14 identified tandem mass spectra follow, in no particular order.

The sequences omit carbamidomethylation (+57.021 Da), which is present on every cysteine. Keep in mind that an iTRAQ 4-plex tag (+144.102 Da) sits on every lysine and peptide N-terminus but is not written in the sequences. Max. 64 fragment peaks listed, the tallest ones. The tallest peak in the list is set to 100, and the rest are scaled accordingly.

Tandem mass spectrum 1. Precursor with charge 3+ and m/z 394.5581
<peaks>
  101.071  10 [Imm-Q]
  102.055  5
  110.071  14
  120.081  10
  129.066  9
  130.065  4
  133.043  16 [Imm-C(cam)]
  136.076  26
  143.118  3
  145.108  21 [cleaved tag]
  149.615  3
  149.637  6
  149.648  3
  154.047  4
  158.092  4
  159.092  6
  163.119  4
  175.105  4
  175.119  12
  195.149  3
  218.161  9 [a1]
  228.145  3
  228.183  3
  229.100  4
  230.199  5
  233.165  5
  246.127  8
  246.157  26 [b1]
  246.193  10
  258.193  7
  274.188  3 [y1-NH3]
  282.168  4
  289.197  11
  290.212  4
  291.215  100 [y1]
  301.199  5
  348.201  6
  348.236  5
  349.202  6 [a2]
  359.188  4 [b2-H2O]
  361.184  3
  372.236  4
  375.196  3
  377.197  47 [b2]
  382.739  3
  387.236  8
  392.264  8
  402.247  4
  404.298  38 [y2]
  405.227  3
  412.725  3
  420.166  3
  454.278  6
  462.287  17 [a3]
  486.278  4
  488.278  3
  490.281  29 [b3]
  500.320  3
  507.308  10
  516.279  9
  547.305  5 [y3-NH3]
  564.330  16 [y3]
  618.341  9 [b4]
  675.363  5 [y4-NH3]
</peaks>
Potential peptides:
  TMLQCLK [0.99]
Monoisotopic mass: 1180.6552 Da; Mass error: -2.3 ppm; Matched intensity: 57%; Bonds covered: 6 of 6; Measured neutral mass: 1180.652 Da

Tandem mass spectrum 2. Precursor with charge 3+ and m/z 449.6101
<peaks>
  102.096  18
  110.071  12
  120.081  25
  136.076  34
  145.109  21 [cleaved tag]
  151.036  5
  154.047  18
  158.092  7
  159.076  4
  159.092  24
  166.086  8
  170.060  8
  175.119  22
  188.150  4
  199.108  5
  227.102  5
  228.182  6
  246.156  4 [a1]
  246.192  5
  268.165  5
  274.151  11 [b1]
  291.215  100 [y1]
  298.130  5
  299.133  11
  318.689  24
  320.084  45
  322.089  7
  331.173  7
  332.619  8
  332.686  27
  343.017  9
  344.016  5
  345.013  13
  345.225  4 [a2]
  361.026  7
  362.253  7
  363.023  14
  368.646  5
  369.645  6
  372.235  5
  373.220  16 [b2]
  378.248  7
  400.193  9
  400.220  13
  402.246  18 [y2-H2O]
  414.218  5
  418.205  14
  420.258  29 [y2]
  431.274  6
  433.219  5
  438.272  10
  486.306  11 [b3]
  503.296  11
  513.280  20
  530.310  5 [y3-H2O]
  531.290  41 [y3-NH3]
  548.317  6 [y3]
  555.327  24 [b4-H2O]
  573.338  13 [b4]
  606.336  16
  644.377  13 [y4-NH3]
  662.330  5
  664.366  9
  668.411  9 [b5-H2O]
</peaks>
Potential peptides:
  EVLSLLQEK [0.99]
Monoisotopic mass: 1345.8061 Da; Mass error: +1.8 ppm; Matched intensity: 37%; Bonds covered: 7 of 8; Measured neutral mass: 1345.808 Da

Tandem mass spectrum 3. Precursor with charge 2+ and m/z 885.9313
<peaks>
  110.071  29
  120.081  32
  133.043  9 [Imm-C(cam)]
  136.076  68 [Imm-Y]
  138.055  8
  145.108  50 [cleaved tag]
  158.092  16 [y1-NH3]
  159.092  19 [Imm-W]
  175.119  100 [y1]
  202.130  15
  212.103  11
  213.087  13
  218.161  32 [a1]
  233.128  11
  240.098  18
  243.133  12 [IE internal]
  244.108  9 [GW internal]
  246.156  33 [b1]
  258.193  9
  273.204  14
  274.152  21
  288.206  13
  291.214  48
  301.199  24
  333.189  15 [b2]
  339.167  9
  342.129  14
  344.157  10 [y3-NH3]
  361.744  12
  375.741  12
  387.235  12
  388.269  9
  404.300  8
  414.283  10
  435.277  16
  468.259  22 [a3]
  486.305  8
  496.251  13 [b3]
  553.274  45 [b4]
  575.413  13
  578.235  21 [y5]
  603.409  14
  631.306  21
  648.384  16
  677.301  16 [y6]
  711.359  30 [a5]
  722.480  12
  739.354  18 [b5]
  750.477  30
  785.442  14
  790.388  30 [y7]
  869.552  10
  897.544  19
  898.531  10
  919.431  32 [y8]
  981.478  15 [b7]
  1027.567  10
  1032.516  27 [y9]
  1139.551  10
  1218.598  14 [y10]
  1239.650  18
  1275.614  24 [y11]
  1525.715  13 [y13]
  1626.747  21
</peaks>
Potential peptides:
  TSYGWIEIVGCADR [0.99]
Monoisotopic mass: 1769.8529 Da; Mass error: -2.7 ppm; Matched intensity: 54%; Bonds covered: 10 of 13; Measured neutral mass: 1769.848 Da

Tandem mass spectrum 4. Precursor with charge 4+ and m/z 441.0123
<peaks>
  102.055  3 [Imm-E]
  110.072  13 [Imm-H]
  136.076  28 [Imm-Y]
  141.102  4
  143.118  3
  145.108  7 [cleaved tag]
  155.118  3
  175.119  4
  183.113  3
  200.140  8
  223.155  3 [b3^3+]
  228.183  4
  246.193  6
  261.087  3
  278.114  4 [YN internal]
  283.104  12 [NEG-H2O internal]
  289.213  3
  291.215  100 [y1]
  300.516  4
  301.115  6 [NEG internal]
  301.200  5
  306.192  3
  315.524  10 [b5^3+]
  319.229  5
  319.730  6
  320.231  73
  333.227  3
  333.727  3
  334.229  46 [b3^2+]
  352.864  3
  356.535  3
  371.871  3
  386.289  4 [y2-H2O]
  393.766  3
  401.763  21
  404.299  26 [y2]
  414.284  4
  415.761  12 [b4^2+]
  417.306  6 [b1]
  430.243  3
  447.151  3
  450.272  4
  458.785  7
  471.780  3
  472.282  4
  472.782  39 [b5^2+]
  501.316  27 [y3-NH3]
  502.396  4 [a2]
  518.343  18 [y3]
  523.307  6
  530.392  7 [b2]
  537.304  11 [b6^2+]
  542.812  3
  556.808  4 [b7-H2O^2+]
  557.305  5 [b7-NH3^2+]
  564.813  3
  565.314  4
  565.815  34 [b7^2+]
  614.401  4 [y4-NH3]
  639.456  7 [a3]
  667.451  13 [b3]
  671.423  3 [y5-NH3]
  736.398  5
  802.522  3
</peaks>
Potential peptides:
  KLHYNEGLNIK [0.99]
Monoisotopic mass: 1760.0310 Da; Mass error: -6.2 ppm; Matched intensity: 67%; Bonds covered: 10 of 10; Measured neutral mass: 1760.020 Da

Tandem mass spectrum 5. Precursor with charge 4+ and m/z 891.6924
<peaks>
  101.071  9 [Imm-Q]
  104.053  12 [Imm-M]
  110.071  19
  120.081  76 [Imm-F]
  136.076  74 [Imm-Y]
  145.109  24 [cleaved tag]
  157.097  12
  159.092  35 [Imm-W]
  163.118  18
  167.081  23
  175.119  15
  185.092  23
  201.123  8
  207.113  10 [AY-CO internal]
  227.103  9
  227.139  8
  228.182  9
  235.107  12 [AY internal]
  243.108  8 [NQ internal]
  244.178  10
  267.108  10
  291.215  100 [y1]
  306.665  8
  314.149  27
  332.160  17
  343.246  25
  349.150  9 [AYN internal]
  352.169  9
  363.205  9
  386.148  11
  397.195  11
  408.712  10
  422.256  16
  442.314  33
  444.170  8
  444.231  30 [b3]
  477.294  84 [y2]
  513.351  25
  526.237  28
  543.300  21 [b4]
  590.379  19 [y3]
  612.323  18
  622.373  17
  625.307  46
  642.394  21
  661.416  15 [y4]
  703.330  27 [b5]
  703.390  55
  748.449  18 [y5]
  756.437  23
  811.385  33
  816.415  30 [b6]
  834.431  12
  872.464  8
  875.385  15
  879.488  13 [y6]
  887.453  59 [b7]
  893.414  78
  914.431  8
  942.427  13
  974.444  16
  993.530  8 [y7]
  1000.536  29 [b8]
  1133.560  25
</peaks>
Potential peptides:
  NGQVCLALYGDGAANQGQVFEAYNMSALWK [0.90]
Monoisotopic mass: 3562.7217 Da; Mass error: +5.3 ppm; Matched intensity: 48%; Bonds covered: 13 of 29; Measured neutral mass: 3562.740 Da

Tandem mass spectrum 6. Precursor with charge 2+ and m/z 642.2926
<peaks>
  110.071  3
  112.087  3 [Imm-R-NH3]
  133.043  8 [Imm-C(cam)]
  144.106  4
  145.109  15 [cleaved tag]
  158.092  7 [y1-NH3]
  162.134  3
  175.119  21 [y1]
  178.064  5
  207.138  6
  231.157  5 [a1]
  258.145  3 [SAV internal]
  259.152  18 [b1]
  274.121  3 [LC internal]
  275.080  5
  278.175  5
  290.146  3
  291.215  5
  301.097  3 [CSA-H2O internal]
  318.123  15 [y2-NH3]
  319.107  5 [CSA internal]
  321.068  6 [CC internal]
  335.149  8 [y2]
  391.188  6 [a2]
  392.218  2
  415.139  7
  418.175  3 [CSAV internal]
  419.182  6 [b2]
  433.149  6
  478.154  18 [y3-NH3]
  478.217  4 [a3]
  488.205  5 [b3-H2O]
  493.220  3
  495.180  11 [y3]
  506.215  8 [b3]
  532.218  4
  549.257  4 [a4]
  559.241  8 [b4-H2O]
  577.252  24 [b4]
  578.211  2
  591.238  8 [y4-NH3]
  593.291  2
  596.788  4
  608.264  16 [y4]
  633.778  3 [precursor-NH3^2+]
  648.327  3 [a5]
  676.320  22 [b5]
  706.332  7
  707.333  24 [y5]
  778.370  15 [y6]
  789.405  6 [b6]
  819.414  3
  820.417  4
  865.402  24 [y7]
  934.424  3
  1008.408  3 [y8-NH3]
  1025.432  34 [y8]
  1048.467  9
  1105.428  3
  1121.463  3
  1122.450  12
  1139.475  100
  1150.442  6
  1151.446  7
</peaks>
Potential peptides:
  NCSAVLCCR [0.99]
Monoisotopic mass: 1282.5702 Da; Mass error: +0.3 ppm; Matched intensity: 62%; Bonds covered: 8 of 8; Measured neutral mass: 1282.571 Da

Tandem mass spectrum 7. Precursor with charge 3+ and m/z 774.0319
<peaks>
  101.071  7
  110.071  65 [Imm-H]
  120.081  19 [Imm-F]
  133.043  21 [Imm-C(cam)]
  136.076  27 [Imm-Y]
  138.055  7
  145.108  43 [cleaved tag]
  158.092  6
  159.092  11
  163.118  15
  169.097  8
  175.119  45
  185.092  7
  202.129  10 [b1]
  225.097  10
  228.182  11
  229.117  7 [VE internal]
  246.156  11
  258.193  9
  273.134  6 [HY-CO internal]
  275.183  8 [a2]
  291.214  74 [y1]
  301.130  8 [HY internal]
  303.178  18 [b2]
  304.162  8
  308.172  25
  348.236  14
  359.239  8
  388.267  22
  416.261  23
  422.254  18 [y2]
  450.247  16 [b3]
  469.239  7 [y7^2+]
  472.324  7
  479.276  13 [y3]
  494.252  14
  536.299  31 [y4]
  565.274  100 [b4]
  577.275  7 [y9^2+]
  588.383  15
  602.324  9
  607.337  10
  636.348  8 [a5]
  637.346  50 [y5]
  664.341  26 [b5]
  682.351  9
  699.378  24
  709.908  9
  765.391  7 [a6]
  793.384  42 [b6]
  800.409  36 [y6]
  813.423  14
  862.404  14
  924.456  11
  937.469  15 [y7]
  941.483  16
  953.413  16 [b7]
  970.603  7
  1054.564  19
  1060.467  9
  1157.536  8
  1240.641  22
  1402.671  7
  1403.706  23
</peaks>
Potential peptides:
  GTFDVECLTTDHYTGGMK [0.99]
Monoisotopic mass: 2319.0755 Da; Mass error: -0.7 ppm; Matched intensity: 59%; Bonds covered: 15 of 17; Measured neutral mass: 2319.074 Da

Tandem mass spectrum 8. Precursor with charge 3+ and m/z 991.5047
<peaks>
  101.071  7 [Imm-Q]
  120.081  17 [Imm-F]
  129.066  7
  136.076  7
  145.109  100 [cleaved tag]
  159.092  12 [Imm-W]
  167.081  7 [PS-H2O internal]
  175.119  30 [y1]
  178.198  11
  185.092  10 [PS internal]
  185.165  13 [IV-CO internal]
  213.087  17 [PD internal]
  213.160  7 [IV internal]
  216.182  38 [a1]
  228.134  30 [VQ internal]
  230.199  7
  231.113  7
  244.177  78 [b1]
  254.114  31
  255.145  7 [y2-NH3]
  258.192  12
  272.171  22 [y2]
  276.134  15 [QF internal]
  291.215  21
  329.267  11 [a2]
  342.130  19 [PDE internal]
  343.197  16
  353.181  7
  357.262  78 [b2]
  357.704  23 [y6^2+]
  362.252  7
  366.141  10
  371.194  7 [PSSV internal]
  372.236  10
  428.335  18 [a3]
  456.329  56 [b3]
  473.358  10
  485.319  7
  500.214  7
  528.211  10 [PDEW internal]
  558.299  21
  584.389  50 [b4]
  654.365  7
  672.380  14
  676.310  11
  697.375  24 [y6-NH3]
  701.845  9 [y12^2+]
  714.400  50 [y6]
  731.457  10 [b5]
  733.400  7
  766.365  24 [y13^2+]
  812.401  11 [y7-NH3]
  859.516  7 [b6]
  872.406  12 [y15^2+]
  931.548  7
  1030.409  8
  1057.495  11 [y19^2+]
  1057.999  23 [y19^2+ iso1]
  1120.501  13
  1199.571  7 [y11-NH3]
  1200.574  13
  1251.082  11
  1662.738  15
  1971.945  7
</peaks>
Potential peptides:
  VIVQFQPSSVPDEWGTTQDGQTRPR [0.99]
Monoisotopic mass: 2971.4910 Da; Mass error: +0.4 ppm; Matched intensity: 74%; Bonds covered: 12 of 24; Measured neutral mass: 2971.492 Da

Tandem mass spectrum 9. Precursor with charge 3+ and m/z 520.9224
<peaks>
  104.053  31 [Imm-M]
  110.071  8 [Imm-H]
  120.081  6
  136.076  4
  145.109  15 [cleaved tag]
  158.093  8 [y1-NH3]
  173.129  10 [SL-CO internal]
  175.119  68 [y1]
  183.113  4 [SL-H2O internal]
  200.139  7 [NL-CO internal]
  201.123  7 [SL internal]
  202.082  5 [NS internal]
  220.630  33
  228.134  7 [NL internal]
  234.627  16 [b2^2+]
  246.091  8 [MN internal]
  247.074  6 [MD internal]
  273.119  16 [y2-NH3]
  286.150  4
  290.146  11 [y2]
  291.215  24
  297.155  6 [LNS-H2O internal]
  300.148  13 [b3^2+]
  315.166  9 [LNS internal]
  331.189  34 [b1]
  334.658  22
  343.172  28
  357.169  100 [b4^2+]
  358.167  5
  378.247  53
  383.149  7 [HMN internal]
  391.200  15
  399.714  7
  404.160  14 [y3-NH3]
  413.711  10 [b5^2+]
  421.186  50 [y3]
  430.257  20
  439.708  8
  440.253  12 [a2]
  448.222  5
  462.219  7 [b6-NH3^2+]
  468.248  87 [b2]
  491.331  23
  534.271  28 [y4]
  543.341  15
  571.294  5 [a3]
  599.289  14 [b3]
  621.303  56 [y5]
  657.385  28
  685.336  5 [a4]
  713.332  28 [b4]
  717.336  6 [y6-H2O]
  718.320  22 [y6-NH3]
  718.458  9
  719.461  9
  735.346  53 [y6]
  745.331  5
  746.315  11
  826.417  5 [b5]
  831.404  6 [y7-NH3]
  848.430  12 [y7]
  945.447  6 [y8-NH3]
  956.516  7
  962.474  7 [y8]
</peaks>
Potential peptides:
  WHMNLNSLMDR [0.99]
Monoisotopic mass: 1559.7459 Da; Mass error: -0.3 ppm; Matched intensity: 71%; Bonds covered: 10 of 10; Measured neutral mass: 1559.745 Da

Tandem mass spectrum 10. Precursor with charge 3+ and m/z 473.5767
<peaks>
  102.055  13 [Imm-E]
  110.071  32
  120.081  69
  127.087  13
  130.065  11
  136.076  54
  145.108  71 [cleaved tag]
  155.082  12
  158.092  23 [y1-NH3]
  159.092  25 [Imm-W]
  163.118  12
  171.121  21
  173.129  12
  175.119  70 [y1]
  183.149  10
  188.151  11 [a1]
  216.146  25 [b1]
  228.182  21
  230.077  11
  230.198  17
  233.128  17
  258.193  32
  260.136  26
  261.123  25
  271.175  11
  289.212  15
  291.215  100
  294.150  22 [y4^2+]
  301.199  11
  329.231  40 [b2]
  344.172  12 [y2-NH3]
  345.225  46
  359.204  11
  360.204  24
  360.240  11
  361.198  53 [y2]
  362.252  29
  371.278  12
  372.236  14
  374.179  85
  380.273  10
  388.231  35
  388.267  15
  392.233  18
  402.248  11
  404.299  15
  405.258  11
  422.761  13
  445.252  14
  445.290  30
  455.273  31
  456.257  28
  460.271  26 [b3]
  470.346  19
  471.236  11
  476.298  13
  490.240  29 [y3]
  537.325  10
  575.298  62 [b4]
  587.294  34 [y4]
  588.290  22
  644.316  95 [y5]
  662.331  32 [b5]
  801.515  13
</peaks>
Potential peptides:
  ALMDSLGPEWR [0.99]
Monoisotopic mass: 1417.7146 Da; Mass error: -4.4 ppm; Matched intensity: 37%; Bonds covered: 10 of 10; Measured neutral mass: 1417.708 Da

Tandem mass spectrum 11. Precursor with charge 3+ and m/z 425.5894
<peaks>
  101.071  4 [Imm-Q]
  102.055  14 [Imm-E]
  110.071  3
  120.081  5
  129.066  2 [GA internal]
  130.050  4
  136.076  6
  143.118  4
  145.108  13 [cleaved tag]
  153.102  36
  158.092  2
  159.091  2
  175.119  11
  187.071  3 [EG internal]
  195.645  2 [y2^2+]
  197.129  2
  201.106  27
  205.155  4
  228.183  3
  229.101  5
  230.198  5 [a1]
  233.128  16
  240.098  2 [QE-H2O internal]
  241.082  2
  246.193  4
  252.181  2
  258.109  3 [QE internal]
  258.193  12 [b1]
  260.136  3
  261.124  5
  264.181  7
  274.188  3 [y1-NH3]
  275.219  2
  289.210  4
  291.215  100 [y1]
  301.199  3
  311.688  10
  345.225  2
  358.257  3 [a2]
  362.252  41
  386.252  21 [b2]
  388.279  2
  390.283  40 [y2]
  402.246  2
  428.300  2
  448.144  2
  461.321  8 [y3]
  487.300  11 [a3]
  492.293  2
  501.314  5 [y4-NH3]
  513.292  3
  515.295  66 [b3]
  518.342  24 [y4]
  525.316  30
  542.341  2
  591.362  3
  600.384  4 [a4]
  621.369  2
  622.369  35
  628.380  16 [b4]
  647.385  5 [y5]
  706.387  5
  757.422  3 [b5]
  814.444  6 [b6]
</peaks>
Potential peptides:
  LQELEGAVK [0.99]
Monoisotopic mass: 1273.7485 Da; Mass error: -1.7 ppm; Matched intensity: 55%; Bonds covered: 8 of 8; Measured neutral mass: 1273.746 Da

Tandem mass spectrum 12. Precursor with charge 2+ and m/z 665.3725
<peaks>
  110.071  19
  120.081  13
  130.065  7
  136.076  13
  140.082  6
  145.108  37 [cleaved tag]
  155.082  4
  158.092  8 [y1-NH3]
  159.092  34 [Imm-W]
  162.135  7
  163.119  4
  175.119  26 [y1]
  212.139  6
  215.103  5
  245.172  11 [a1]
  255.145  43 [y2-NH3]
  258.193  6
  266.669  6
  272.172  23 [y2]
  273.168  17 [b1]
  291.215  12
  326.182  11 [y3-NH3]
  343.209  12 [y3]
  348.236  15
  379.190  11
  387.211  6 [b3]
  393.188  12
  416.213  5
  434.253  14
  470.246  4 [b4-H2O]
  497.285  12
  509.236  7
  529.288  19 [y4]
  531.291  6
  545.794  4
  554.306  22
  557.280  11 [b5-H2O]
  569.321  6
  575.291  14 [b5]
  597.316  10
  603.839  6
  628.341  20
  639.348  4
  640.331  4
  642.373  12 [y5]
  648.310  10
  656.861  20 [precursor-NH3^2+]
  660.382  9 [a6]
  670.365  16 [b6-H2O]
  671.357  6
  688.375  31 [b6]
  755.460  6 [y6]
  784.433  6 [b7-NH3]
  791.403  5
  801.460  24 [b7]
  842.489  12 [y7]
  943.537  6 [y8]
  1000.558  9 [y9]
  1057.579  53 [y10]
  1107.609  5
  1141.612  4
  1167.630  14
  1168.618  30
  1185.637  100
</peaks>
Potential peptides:
  QGGTSLIWAPR [0.99]
Monoisotopic mass: 1328.7323 Da; Mass error: -1.4 ppm; Matched intensity: 52%; Bonds covered: 10 of 10; Measured neutral mass: 1328.730 Da

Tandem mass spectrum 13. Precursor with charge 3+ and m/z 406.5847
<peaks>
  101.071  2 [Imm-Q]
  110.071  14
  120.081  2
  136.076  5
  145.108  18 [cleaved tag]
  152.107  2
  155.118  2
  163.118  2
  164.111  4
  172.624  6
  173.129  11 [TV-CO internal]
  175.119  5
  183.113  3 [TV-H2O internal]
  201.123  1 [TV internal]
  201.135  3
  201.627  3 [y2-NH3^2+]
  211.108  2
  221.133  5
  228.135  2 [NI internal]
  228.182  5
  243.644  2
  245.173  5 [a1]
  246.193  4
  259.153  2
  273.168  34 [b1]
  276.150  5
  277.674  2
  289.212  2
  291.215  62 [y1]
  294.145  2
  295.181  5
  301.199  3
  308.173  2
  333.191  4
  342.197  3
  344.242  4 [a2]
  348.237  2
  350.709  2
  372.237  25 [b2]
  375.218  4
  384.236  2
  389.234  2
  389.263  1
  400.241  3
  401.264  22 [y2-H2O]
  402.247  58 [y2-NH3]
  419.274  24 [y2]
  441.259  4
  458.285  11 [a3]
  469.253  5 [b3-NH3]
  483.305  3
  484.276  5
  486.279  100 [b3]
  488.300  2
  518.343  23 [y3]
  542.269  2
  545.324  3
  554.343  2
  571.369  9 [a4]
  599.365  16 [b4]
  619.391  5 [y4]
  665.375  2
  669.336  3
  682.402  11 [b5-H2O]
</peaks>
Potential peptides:
  QVNITVQK [0.99]
Monoisotopic mass: 1216.7383 Da; Mass error: -4.9 ppm; Matched intensity: 77%; Bonds covered: 7 of 7; Measured neutral mass: 1216.732 Da

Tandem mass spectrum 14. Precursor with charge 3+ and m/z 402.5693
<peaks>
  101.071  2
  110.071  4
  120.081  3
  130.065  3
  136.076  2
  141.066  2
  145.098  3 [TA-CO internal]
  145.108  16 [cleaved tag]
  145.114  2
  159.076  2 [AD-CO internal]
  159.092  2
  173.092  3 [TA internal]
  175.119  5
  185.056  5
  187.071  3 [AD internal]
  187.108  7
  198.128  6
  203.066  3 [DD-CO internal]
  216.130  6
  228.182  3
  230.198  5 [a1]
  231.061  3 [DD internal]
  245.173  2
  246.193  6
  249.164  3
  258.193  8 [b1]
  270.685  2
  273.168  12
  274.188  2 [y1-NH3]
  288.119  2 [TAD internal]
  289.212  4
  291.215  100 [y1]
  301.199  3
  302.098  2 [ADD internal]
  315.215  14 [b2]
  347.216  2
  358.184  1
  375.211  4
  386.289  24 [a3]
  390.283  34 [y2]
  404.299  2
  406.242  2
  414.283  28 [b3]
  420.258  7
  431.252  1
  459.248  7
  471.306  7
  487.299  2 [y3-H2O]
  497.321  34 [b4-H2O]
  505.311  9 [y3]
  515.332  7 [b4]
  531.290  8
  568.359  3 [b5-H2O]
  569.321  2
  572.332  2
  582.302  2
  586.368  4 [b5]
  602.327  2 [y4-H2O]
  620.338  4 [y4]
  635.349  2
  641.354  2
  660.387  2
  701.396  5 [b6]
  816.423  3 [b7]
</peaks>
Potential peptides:
  LGVTADDVK [0.99]
Monoisotopic mass: 1204.6907 Da; Mass error: -3.8 ppm; Matched intensity: 71%; Bonds covered: 8 of 8; Measured neutral mass: 1204.686 Da

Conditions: Sample species: Mus musculus. Experimental condition: material: sperm; itraq mix: Cmtm4 knockout and wild type. Digestion was done with trypsin. The peptides were measured on Q Exactive.